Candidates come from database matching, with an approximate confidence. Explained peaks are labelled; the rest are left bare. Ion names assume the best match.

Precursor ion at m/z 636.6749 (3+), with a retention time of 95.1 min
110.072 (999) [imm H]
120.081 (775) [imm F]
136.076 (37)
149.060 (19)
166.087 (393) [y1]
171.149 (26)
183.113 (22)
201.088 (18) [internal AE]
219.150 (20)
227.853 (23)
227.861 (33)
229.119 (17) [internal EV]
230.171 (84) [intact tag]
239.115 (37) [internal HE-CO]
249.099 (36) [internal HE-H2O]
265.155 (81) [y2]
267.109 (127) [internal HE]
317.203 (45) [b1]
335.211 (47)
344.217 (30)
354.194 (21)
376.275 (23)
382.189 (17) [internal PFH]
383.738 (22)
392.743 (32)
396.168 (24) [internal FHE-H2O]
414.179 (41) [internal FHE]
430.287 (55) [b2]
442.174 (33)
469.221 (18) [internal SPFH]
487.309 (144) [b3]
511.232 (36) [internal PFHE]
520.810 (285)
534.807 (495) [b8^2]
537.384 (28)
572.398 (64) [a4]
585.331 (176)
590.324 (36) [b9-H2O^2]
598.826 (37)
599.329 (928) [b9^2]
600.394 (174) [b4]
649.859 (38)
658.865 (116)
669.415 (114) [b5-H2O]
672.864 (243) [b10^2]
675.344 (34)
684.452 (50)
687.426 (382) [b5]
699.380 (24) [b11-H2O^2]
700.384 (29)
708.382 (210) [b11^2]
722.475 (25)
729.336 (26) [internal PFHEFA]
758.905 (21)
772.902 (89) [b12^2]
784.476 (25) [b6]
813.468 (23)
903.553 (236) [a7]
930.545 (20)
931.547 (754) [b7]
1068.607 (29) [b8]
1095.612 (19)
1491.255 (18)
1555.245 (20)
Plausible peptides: {"[TMT6plex]-SLGISPFHEFAEVVF": 0.99}
Modified residues: a TMT 6/10/11-plex tag on the N-terminus; Molecular formula: C89[13C]4H135N18[15N]O24; Explained intensity: 84%; Bonds covered: 14 of 14; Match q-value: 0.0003; Protein match: Transthyretin (TTR, O46375); Organism: Bos taurus; Residues whose order the peaks leave open: none

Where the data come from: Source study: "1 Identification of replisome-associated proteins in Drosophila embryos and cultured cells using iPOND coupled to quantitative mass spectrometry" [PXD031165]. The material is from Drosophila melanogaster. Conditions of this sample: extract: iPOND streptavidin pull-down of EdU-labelled nascent chromatin; multiplexed conditions: EdU pulse and thymidine chase replicates. The protein sample was treated with trypsin for digestion. The fragmentation method was HCD.